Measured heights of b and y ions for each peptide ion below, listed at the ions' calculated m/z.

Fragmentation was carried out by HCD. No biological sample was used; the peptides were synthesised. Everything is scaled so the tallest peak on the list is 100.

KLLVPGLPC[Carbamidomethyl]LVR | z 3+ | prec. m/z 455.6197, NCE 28
[322.681,100] [y5++];
[644.355,75] [y5];
[608.413,51] [b6];
[721.497,21] [b7];
[547.302,20] [y4];
[454.339,10] [b4];
[387.271,9] [y3];
[456.260,6] [y8++];
[175.119,3] [y1];
[274.187,2] [y2];
[814.460,2] [y7];
[379.223,2] [y6++];
[355.270,1] [b3];
[276.199,1] [b5++];
[304.710,1] [b6++];
[757.439,1] [y6];
[911.513,1] [y8];
[242.186,1] [b2];
[551.392,1] [b5];
[274.155,1] [y4++];
[978.581,1] [b9];
[361.252,1] [b7++];
[505.794,1] [y9++];
[562.336,1] [y10++]

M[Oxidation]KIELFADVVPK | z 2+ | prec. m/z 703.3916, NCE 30
[244.166,100] [y2];
[1017.562,43] [y9];
[1130.646,43] [y10];
[1162.618,32] [b10];
[276.138,25] [b2];
[389.222,24] [b3];
[147.113,19] [y1];
[888.519,15] [y8];
[775.435,15] [y7];
[1063.549,14] [b9];
[964.481,14] [b8];
[343.234,9] [y3];
[518.264,8] [b4];
[442.302,8] [y4];
[482.744,8] [b8++];
[628.366,7] [y6];
[631.348,7] [b5];
[1259.670,5] [b11];
[778.417,5] [b6];
[532.278,4] [b9++];
[557.329,4] [y5];
[849.454,2] [b7];
[629.874,1] [y11++];
[389.712,1] [b6++]

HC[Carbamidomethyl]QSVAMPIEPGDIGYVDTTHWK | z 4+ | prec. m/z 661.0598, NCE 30
[683.293,100] [b6];
[744.859,70] [y13++];
[814.333,48] [b7];
[914.449,30] [y16++];
[787.373,28] [y6];
[1106.526,24] [y9];
[610.309,23] [y10++];
[612.256,23] [b5];
[886.442,21] [y7];
[1488.712,18] [y13];
[609.969,14] [y16+++];
[809.381,13] [y14++];
[342.150,13] [b6++];
[513.187,13] [b4];
[672.346,13] [y5];
[333.192,12] [y2];
[306.632,9] [b5++];
[1049.505,9] [y8];
[298.097,8] [b2];
[496.909,7] [y13+++];
[553.767,7] [y9++];
[147.113,7] [y1];
[456.197,6] [b8++];
[1219.611,6] [y10];
[443.725,6] [y7++];
[470.251,6] [y3];
[426.155,4] [b3];
[571.299,4] [y4];
[407.670,4] [b7++];
[257.097,4] [b4++];
[1153.513,4] [b10];
[1108.538,4] [y20++];
[1024.470,4] [b9];
[336.677,3] [y5++];
[739.361,3] [y20+++];
[653.649,2] [y17+++];
[1617.754,2] [y14];
[525.256,2] [y8++]

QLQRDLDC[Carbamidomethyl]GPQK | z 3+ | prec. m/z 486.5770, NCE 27
[608.791,100] [y10++];
[589.276,79] [y5];
[704.303,74] [y6];
[429.246,46] [y4];
[544.761,40] [y9++];
[665.333,38] [y11++];
[147.113,37] [y1];
[372.224,24] [y3];
[295.142,11] [y5++];
[242.150,10] [b2];
[592.280,9] [b10++];
[656.309,9] [b11++];
[817.387,9] [y7];
[641.337,4] [b5];
[275.171,4] [y2];
[352.655,3] [y6++];
[932.414,3] [y8];
[186.616,3] [y3++];
[754.421,3] [b6];
[263.658,2] [b4++];
[869.448,2] [b7];
[409.197,2] [y7++];
[215.126,2] [y4++];
[435.227,2] [b7++];
[543.753,2] [b9++];
[526.310,2] [b4]